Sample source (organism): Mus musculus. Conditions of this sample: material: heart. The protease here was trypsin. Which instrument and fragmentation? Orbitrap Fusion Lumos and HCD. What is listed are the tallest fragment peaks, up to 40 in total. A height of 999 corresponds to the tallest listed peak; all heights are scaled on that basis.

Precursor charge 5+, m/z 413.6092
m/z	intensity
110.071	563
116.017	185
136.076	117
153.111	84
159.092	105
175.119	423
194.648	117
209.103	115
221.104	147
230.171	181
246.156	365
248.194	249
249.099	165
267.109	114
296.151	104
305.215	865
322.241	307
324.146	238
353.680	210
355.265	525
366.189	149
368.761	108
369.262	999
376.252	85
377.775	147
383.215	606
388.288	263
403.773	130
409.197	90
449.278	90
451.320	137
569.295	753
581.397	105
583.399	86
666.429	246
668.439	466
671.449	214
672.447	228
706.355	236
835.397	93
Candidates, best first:
1. [TMTpro]-K[TMTpro]C[Carbamidomethyl]DGC[Carbamidomethyl]EHWHAR - 0.99
Modified residues: a TMTpro tag on the N-terminus, a TMTpro tag on K1, carbamidomethylation on C2 and carbamidomethylation on C5 | Chemical formula: C75[13C]14H136N24[15N]4O24S2 | Calculated mass: 2063.0075 Da | Error: +1.0 ppm | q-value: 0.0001 | Source protein: Laminin subunit alpha-2 (Lama2, Q60675) | Organism: Mus musculus
Annotation:
110.071	immonium H
159.092	immonium W
175.119	y1
209.103	internal HA
246.156	y2
249.099	internal EH-H2O
267.109	internal EH
296.151	internal HW-CO
305.215	tag ion
324.146	internal HW
353.680	y5^2
366.189	y3-NH3
369.262	b1^2
383.215	y3
409.197	y6-H2O^2
449.278	b2^2
569.295	y4
706.355	y5
835.397	y6